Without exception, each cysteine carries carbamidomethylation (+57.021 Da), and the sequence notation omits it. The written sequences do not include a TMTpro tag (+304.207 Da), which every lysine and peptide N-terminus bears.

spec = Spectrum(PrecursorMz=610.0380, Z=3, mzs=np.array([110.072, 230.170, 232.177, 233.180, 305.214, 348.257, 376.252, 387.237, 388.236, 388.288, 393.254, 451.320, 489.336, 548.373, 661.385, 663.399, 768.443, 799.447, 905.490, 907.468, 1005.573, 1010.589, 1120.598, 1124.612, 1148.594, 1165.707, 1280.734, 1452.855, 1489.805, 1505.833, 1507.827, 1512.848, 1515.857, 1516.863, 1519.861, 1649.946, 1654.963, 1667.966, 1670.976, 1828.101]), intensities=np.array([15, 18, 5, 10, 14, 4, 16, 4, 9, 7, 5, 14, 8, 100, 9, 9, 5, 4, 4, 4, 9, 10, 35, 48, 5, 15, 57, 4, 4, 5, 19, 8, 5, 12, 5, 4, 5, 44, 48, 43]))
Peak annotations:
m/z 451.320: y1+
m/z 548.373: y2+
m/z 663.399: y3+
m/z 907.468: y5+
m/z 1452.855: y7+
m/z 376.252: b1+
m/z 489.336: b2+
m/z 1165.707: b5+
m/z 1280.734: b6+
m/z 661.385: y6-H2O++
m/z 348.257: a1+
m/z 1828.101: p+
m/z 305.214: whole tag
Likeliest peptide: ALKEDDPK [almost certain]
Elemental formula: C63[13C]21H141N13[15N]6O24
Theoretical neutral mass: 1827.0923 Da
Precursor error: -0.1 ppm
Explained intensity: 46%
Backbone bonds with an ion: 6 of 7
Taxon: Python bivittatus
Neutral mass: 1827.092 Da
Residues the ladder does not order: E4-D5

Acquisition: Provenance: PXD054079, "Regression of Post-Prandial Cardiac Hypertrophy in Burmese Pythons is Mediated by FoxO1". Material from Python bivittatus was analysed. Conditions of this sample: material: heart ventricle tissue; mixed: pooled feeding timepoints (TMT multiplex). Peptides were generated by digestion with trypsin. Measured on Q Exactive HF-X. Fragment m/z values are singly charged equivalents where a charge could be assigned, and as recorded otherwise.